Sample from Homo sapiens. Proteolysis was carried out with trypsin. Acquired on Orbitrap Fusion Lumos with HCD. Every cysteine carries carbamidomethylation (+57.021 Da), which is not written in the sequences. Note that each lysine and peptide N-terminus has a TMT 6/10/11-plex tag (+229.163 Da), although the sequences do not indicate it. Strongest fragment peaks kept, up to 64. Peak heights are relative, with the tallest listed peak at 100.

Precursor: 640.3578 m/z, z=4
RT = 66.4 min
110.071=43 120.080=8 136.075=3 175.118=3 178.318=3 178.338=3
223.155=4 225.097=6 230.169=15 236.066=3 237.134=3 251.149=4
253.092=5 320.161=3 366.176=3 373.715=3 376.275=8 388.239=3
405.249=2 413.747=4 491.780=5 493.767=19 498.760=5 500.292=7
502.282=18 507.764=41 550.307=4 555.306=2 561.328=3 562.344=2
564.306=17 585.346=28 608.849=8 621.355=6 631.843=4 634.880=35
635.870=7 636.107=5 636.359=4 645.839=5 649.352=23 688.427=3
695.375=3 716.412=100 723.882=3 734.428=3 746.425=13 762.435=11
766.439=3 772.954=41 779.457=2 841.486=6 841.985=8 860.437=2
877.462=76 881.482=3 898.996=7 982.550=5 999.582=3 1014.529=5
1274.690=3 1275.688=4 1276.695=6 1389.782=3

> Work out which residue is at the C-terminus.
Lysine (K).

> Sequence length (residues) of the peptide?
Residue count: 19.

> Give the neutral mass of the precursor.
Neutral mass = 4 × (m/z − 1.00728) = 2557.402 Da.

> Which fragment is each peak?
376.275 = y1 +K, 562.344 = y3 +GE, 746.425 = y5 +PS, 373.715 = y5^2, 999.582 = y7 +PR, 500.292 = y7^2, 585.346 = y9^2 +GI, 634.880 = y10^2 +V, 716.412 = y11^2 +Y, 772.954 = y12^2 +L, 841.486 = y13^2 +H, 561.328 = y13^3, 898.996 = y14^2 +D, 388.239 = b2 +SA, 502.282 = b3 +N, 649.352 = b4 +F, 762.435 = b5 +L, 877.462 = b6 +D, 1014.529 = b7 +H, 507.764 = b7^2, 564.306 = b8^2 +L, 645.839 = b9^2 +Y, 695.375 = b10^2 +V, 723.882 = b11^2 +G, 982.550 = y7-NH3, 491.780 = y7-NH3^2, 860.437 = b6-NH3, 498.760 = b7-H2O^2, 555.306 = b8-H2O^2, 621.355 = a4, 636.107 = parent-NH3^4, 223.155 = int HL-CO, 225.097 = int DH-CO, 251.149 = int HL, 253.092 = int DH, 320.161 = int YVG, 366.176 = int LDH, 110.071 = immonium H, 120.080 = immonium F, 136.075 = immonium Y, 230.169 = intact tag, 636.359 = parent-NH3^4 13C, 841.985 = y13^2 13C

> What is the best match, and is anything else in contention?
SANFLDHLYVGIPRPSGEK (confidence 0.99)

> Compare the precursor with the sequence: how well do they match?
The deviation from the calculated m/z of 640.3587 is -1.5 ppm.

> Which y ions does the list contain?
y1, y3, y5, y7, y9, y10, y11, y12, y13 and y14.